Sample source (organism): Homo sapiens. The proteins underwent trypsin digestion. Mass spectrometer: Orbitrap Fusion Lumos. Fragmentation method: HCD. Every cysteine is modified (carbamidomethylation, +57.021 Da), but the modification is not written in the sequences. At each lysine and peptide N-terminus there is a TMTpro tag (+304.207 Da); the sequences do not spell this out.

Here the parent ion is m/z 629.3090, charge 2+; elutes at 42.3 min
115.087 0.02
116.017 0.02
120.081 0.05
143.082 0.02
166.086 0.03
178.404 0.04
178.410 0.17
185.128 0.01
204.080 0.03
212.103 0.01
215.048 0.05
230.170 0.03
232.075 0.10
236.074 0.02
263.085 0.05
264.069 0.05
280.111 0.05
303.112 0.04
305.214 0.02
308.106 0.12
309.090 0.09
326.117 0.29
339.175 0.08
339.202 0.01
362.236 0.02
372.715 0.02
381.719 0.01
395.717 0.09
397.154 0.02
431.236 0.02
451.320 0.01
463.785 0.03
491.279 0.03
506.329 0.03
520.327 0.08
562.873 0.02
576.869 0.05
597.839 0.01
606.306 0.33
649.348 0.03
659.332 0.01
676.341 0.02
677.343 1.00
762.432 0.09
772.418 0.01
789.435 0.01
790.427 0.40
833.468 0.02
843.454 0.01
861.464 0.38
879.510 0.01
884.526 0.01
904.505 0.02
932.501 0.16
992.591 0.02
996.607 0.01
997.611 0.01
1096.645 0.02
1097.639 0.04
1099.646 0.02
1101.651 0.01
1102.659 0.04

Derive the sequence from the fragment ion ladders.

Precursor: m/z 629.3090; charge: 2+; neutral mass: 1256.603 Da.

y-ion series, C-terminus onward, starting at 19.018 (water plus a proton):
y1 166.086: +147.068 = F
y2 326.117: +160.031 = C(+57.02)
y3 397.154: +71.037 = A
Gap from the last y ion to MH+: 860.46 = a gap (residues unknown)

Series: b; read from: N-terminus; start: a proton (1.007):
b1 362.236: +361.229 = G with the terminal +304.21
b2 491.279: +129.043 = E
b3 606.306: +115.027 = D
b4 677.343: +71.037 = A
b5 790.427: +113.084 = L/I
b6 861.464: +71.037 = A
b7 932.501: +71.037 = A
MH+ minus water minus the last b ion: 307.10 = a gap, perhaps C(+57.02) + F

The match is GEDAIAACF (calculated mass 1256.603 Da). The mass differences alone cannot distinguish L from I.

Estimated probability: 99%
Fragment annotation: 115.087 internal AA-CO; 120.081 immonium F; 143.082 internal AA; 166.086 y_1; 185.128 internal AI; 204.080 internal AC-CO; 232.075 internal AC; 303.112 internal AAC; 305.214 whole tag; 308.106 y_2-H2O; 326.117 y_2; 362.236 b_1; 397.154 y_3; 491.279 b_2; 606.306 b_3; 649.348 a_4; 659.332 b_4-H2O; 677.343 b_4; 762.432 a_5; 772.418 b_5-H2O; 790.427 b_5; 833.468 a_6; 843.454 b_6-H2O; 861.464 b_6; 904.505 a_7; 932.501 b_7